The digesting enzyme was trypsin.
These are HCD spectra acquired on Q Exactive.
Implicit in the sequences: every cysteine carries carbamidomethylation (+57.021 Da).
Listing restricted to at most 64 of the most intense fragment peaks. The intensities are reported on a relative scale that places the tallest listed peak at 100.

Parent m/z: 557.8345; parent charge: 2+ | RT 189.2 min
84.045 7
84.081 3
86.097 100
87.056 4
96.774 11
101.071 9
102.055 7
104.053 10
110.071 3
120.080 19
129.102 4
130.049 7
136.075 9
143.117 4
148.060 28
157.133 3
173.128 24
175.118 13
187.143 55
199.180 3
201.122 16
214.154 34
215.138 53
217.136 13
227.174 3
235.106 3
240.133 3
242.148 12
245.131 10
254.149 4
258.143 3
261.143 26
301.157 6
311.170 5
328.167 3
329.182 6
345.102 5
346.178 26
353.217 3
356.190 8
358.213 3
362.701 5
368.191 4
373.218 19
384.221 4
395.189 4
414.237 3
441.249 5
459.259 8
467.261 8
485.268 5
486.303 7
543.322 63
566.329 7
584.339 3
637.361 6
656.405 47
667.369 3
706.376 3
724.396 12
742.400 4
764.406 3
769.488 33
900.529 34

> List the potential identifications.
TLMLLGIPTR, 0.99

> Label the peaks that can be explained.
175.118 (y1 +R) | 373.218 (y3 +PT) | 486.303 (y4 +I) | 543.322 (y5 +G) | 656.405 (y6 +L) | 769.488 (y7 +L) | 900.529 (y8 +M) | 215.138 (b2 +TL) | 346.178 (b3 +M) | 459.259 (b4 +L) | 356.190 (y3-NH3) | 328.167 (b3-H2O) | 441.249 (b4-H2O) | 187.143 (a2) | 199.180 (internal LL-CO) | 217.136 (internal LM-CO) | 227.174 (internal LL) | 245.131 (internal LM) | 358.213 (internal LML) | 86.097 (L/I immonium) | 104.053 (M immonium)